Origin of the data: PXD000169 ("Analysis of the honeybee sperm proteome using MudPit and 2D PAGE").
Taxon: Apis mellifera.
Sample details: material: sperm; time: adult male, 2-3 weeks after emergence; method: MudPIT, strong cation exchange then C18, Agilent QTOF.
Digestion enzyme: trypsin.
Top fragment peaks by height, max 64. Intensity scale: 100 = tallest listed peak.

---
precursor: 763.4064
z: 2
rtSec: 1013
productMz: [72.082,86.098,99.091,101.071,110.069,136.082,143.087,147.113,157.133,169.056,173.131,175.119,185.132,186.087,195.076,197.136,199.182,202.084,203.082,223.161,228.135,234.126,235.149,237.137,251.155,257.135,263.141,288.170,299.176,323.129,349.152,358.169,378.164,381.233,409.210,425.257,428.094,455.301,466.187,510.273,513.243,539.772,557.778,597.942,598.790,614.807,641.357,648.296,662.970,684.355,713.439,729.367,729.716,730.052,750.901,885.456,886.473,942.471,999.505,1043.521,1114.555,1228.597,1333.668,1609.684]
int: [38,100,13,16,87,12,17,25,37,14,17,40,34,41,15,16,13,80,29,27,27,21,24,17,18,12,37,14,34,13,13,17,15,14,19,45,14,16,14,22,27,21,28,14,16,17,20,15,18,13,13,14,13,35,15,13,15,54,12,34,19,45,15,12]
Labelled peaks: {"86.098": "imm. L/I", "110.069": "imm. H", "942.471": "y8", "1228.597": "y11", "425.257": "y3", "175.119": "y1", "157.133": "a2", "1043.521": "y9", "557.778": "y10++", "641.357": "b7", "1114.555": "y10", "614.807": "y11++", "1333.668": "b13-H2O"}
Match: AIINATGPFTDHIR
ID confidence: almost certain, 99%
PTMs: none
Formula: C68H108N20O20
Calculated mass: 1524.8049 Da
Backbone bonds with an ion: 7 of 13
Protein match: Glycerol-3-phosphate dehydrogenase (LOC551904, A0A7M7MM53)
Organism: Apis mellifera
Observed mass: 1524.798 Da